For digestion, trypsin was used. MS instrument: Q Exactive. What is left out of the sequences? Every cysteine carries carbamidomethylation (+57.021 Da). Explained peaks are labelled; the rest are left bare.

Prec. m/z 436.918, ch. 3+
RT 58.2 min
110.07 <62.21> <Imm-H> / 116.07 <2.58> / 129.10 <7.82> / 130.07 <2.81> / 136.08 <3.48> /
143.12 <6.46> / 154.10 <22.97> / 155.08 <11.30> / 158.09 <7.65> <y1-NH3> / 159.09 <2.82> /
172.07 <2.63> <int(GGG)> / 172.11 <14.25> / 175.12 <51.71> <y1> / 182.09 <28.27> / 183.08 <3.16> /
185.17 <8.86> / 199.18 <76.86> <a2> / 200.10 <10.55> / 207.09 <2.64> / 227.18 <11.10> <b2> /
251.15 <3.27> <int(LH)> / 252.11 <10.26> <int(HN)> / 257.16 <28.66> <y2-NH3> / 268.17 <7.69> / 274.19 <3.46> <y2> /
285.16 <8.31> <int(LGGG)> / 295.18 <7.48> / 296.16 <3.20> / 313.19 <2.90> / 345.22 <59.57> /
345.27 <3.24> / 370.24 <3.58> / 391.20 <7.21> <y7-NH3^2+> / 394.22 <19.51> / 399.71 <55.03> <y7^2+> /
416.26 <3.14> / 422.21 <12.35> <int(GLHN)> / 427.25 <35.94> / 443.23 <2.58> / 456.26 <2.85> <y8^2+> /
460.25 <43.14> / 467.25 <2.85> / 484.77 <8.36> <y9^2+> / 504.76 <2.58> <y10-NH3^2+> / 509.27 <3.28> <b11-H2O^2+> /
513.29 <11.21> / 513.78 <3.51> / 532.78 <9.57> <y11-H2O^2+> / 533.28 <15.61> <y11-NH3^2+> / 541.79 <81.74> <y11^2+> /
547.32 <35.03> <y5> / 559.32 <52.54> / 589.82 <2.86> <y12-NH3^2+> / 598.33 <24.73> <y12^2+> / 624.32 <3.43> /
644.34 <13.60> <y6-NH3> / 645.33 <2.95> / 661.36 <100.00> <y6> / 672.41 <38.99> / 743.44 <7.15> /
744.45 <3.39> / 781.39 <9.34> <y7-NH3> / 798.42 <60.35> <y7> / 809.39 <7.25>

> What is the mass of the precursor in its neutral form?
Neutral mass = 3 × (m/z − 1.00728) = 1307.732 Da.

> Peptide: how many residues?
The peptide is 13 residues long.

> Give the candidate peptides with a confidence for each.
LLGGGLHNSSVVR [very high, 99%]

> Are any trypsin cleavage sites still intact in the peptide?
None.